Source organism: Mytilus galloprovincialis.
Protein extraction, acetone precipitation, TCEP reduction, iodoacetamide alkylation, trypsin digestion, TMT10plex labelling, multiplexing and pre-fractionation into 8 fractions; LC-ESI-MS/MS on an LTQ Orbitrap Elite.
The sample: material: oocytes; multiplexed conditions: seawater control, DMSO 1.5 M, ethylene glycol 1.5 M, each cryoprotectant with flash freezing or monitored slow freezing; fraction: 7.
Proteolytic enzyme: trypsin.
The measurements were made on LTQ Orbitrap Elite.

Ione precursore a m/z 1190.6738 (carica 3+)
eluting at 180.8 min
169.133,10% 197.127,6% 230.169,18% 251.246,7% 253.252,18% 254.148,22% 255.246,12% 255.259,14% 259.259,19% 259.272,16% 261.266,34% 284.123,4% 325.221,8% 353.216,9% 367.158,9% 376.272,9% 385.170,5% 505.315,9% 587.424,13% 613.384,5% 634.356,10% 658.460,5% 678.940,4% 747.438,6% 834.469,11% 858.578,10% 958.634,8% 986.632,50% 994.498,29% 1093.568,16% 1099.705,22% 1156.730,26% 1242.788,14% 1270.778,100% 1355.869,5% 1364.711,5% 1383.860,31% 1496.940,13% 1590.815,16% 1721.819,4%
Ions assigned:
mz,ion
376.272,y1
505.315,y2
634.356,y3
747.438,y4
834.469,y5
994.498,y6
1093.568,y7
1364.711,y10
1590.815,y12
587.424,b1
658.460,b2
858.578,b4
986.632,b5
1099.705,b6
1156.730,b7
1270.778,b8
1383.860,b9
1496.940,b10
958.634,a5
1242.788,a8
1355.869,a9
169.133,internal PV-CO
197.127,internal PV
254.148,internal PVG
284.123,internal PEG
353.216,internal PVGV
385.170,internal PEGT
230.169,tag ion
Best match: [TMT6plex]-K[TMT6plex]ASLQIGNILPVGVMPEGTIVC[Carbamidomethyl]SLEEK[TMT6plex] - confident, 99%
Molecular formula: C150[13C]12H276N35[15N]3O46S2 | Intensity explained: 76% | Backbone bonds with an ion: 18 of 26 | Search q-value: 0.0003 | Species: Mytilus galloprovincialis | Neutral mass: 3569.000 Da | Order not fixed by the main ion series: S3-L4, P11-M15, P16-E17, G18-I20